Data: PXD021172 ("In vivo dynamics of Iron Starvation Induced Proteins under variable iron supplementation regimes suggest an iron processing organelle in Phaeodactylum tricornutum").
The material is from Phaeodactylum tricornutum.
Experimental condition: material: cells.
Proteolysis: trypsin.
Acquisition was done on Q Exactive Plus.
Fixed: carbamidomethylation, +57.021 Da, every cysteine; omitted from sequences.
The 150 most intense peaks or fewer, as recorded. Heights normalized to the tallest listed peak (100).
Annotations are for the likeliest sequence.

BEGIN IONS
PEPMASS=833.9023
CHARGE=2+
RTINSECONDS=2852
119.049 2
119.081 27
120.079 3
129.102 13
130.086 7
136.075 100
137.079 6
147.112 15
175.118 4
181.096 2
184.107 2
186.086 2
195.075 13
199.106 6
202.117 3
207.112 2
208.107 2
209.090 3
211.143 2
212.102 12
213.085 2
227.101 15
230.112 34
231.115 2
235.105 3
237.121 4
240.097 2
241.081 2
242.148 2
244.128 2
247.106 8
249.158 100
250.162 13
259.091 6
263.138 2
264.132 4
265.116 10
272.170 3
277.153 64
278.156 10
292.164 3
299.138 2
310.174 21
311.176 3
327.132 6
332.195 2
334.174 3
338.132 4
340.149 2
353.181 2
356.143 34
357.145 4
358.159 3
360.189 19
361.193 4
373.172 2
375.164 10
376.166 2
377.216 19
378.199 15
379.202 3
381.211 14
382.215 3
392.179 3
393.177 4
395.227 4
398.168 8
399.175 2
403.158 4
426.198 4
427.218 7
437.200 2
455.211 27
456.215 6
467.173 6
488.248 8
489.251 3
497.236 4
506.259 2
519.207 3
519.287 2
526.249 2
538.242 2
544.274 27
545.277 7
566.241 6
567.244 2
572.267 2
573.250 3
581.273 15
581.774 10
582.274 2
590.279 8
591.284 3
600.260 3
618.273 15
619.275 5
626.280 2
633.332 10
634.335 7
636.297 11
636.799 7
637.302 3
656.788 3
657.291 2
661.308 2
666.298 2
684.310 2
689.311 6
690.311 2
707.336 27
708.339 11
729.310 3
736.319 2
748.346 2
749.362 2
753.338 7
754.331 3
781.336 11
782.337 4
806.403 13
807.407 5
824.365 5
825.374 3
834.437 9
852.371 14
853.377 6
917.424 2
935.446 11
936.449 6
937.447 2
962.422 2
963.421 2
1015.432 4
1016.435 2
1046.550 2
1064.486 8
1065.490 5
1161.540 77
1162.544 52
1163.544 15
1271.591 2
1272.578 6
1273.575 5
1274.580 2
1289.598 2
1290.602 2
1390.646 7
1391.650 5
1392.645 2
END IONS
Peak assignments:
- y(1) +K, 147.11
- y(2) +Y, 310.17
- y(3) +A, 381.21
- y(4) +Y, 544.27
- y(5) +Y, 707.34
- y(6) +V, 806.40
- y(7) +E, 935.45
- y(8) +E, 1064.49
- y(9) +P, 1161.54
- y(9) 2+, 581.27
- y(10) +Q, 1289.60
- y(11) +T, 1390.65
- b(2) +LY, 277.15
- b(3) +T, 378.20
- b(4) +Q, 506.26
- y(1)-H2O, 129.10
- y(1)-NH3, 130.09
- y(2)-H2O, 292.16
- y(9)-H2O 2+, 572.27
- y(10)-H2O, 1271.59
- y(10)-NH3, 1272.58
- y(10)-H2O 2+, 636.30
- b(3)-H2O, 360.19
- b(4)-H2O, 488.25
- a(2), 249.16
- internal PE-CO, 199.11
- internal TQ-CO, 202.12
- internal YA-CO, 207.11
- internal PE-H2O, 209.09
- internal TQ-H2O, 212.10
- internal PE, 227.10
- internal TQ, 230.11
- internal YA, 235.11
- internal YT-CO, 237.12
- internal EE-H2O, 241.08
- internal YT-H2O, 247.11
- internal EE, 259.09
- internal VY, 263.14
- internal YT, 265.12
- internal YY-CO, 299.14
- internal YY, 327.13
- internal PEE-H2O, 338.13
- internal EEV-H2O, 340.15
- internal PEE, 356.14
- internal EEV, 358.16
- internal YTQ-H2O, 375.16
- internal EVY, 392.18
- internal YTQ, 393.18
- internal YYA, 398.17
- internal VYY, 426.20
- internal PEEV, 455.21
- internal VYYA, 497.24
- internal PEEVY, 618.27
- internal PEEVYY, 781.34
- Y immonium, 136.08
- Y immonium 13C, 137.08
- internal TQ 13C, 231.12
- a(2) 13C, 250.16
- b(2) 13C, 278.16
- y(2) 13C, 311.18
- internal PEE 13C, 357.15
- b(3)-H2O 13C, 361.19
- internal YTQ-H2O 13C, 376.17
- b(3) 13C, 379.20
- y(3) 13C, 382.22
- internal PEEV 13C, 456.22
- b(4)-H2O 13C, 489.25
- y(4) 13C, 545.28
- y(9) 2+ 13C, 581.77
- y(9) 2+ 13C2, 582.27
- internal PEEVY 13C, 619.28
- y(10)-H2O 2+ 13C, 636.80
- y(10)-H2O 2+ 13C2, 637.30
- y(5) 13C, 708.34
- internal PEEVYY 13C, 782.34
- y(6) 13C, 807.41
- y(7) 13C, 936.45
- y(7) 13C2, 937.45
- y(8) 13C, 1065.49
- y(9) 13C, 1162.54
- y(9) 13C2, 1163.54
- y(10)-NH3 13C, 1273.58
- y(10)-NH3 13C2, 1274.58
- y(10) 13C, 1290.60
- y(11) 13C, 1391.65
- y(11) 13C2, 1392.65
Peptide: LYTQPEEVYYAYK [99%]
Elemental formula: C80H111N15O24
Error: -1.6 ppm
Intensity explained: 80%
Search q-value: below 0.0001
Precursor neutral mass: 1665.790 Da
Stretches of unproven order: L1-Y2